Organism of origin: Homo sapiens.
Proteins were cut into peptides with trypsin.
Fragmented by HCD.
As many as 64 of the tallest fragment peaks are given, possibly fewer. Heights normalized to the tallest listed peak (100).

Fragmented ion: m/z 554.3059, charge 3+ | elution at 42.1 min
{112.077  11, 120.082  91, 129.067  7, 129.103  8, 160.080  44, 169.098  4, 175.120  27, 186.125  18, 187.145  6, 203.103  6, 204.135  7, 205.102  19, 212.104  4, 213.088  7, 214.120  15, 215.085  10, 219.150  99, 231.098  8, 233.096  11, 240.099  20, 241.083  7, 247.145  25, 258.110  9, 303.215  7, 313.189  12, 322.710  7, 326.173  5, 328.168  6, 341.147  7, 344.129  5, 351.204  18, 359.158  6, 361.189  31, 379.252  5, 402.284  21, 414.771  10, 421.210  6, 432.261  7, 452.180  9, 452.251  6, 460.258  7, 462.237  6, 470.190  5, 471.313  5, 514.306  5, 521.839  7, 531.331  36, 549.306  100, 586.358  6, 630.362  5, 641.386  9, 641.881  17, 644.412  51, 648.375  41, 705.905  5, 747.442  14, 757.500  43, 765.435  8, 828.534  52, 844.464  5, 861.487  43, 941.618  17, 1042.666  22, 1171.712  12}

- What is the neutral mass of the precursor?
  The neutral mass is 1659.896 Da, from (m/z − 1.00728) × 3.

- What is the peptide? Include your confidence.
  MTEQETLALLEVKR
Certainty: 99%
Other possibilities: nothing close

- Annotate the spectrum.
  175.120 is y1, 205.102 is a2, 215.085 is b2-H2O, 233.096 is b2, 303.215 is y2, 322.710 is y5++, 341.147 is int. TEQ-H2O, 344.129 is b3-H2O, 359.158 is int. TEQ, 379.252 is y6++, 402.284 is y3, 414.771 is y7++, 471.313 is y8++, 514.306 is y4-NH3, 521.839 is y9++, 531.331 is y4, 586.358 is y10++, 641.386 is y11-H2O++, 641.881 is y11-NH3++, 644.412 is y5, 705.905 is y12-H2O++, 757.500 is y6, 765.435 is y13++, 828.534 is y7, 941.618 is y8, 1042.666 is y9, 1171.712 is y10

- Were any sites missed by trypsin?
  Yes, 1; the enzyme did not cut after K13.